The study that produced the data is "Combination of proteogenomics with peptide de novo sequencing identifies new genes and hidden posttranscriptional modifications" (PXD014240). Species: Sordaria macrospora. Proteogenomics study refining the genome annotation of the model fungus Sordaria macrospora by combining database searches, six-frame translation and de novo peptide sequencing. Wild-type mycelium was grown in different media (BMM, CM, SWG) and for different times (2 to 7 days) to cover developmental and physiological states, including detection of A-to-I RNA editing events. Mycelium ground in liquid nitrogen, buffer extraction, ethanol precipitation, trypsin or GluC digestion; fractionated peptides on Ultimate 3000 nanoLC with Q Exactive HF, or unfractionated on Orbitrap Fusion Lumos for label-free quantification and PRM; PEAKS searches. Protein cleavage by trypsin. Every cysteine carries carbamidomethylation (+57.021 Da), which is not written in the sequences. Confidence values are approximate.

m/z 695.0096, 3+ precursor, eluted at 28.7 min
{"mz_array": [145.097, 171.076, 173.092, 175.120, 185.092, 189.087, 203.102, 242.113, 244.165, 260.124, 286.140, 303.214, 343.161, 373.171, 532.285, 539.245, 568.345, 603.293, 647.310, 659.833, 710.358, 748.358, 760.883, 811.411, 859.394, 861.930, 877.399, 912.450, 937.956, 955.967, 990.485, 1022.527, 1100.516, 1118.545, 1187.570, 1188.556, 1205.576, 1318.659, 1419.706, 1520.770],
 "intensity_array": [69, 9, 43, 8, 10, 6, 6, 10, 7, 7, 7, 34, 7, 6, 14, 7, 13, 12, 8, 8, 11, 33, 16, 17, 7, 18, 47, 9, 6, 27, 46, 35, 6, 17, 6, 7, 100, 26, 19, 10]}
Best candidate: TASTTTTTISQLETDNDKR
Confidence: secure, 99%
PTMs: none | Chemical formula: C83H143N25O37 | Calculated monoisotopic mass: 2082.0077 Da | Error: -0.3 ppm | Backbone bonds with an ion: 16 of 18
Fragment annotation: 145.097 a2, 171.076 ST-18 internal, 173.092 b2, 175.120 y1, 185.092 TT-18 internal, 189.087 ST internal, 203.102 TT internal, 242.113 b3-18, 260.124 b3, 303.214 y2, 343.161 b4-18, 532.285 y4, 603.293 y10^2+, 647.310 y5, 659.833 y11^2+, 710.358 y12^2+, 748.358 y6, 760.883 y13^2+, 811.411 y14^2+, 859.394 y7-18, 861.930 y15^2+, 877.399 y7, 912.450 y16^2+, 955.967 y17^2+, 990.485 y8, 1118.545 y9, 1187.570 y10-18, 1188.556 y10-17, 1205.576 y10, 1318.659 y11, 1419.706 y12